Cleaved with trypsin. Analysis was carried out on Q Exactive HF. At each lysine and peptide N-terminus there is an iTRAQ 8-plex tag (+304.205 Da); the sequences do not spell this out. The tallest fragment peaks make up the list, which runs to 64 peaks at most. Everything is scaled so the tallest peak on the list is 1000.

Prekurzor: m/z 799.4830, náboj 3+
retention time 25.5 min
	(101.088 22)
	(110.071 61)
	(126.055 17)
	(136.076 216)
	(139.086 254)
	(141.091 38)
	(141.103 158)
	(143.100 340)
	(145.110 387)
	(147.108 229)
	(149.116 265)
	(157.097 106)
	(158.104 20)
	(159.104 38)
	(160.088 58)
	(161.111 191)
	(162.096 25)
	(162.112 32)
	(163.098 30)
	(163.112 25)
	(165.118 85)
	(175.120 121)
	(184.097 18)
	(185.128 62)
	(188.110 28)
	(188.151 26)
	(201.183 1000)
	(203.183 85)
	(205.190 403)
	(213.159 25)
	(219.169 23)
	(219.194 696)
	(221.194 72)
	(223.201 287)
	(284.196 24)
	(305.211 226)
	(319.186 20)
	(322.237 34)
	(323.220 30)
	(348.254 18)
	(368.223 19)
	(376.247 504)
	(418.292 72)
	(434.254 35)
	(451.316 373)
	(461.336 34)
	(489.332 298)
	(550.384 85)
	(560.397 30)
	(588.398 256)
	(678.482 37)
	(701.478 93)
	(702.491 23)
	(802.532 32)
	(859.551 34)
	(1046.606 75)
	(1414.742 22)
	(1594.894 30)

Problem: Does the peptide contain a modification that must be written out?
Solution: No.

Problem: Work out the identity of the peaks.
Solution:
451.316,y1 +K
550.384,y2 +V
1594.894,y9
376.247,b1 +A
489.332,b2 +L
588.398,b3 +V
701.478,b4 +L
802.532,b5 +T
859.551,b6 +G
1414.742,b11
348.254,a1
461.336,a2
560.397,a3
136.076,imm. Y
305.211,tag ion

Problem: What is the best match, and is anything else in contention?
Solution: ALVLTGYGGYDKVK
Confidence: confident, 99%

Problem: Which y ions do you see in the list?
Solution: y1, y2 and y9.

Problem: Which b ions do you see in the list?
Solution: b1, b2, b3, b4, b5, b6 and b11.

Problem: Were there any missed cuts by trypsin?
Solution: The missed-cleavage count is 1, with no cut after K12.